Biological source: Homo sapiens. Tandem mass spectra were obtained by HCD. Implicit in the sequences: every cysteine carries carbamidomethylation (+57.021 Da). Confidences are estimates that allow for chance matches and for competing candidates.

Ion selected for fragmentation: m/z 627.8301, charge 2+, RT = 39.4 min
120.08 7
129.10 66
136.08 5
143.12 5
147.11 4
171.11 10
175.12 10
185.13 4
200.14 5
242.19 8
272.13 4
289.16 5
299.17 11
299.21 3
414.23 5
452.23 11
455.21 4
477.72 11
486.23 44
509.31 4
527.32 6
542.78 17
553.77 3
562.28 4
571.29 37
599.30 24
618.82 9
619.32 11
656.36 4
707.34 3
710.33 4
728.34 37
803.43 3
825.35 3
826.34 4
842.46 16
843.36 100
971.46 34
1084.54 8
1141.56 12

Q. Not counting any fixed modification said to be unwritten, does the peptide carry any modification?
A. No, none to report.

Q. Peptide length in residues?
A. It contains 10 residues.

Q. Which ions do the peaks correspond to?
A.
ion	m/z
y1 +R	175.12
y2 +N	289.16
y3 +Y	452.23
y4 +F	599.30
y5 +E	728.34
y6 +D	843.36
y7 +K	971.46
y7^2	486.23
y8 +L	1084.54
y8^2	542.78
y9 +G	1141.56
y9^2	571.29
b2 +IG	171.11
b5 +LKD	527.32
b6 +E	656.36
b7 +F	803.43
y2-NH3	272.13
y5-H2O	710.33
y6-H2O	825.35
y6-NH3	826.34
y7-NH3^2	477.72
y9-H2O^2	562.28
b5-H2O	509.31
a2	143.12
prec-H2O^2	618.82
prec-NH3^2	619.32
LK internal	242.19
GLK internal	299.21
GLKD internal	414.23
F immonium	120.08
Y immonium	136.08

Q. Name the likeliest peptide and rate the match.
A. IGLKDEFYNR
Match confidence: 99%

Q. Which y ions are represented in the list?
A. y1, y2, y3, y4, y5, y6, y7, y8 and y9.

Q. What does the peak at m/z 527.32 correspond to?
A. m/z 527.32 represents b5, namely the first 5 residues (IGLKD), charge 1+.

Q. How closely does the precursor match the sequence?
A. The theoretical value, m/z 627.8275, yields a relative error of +4.1 ppm.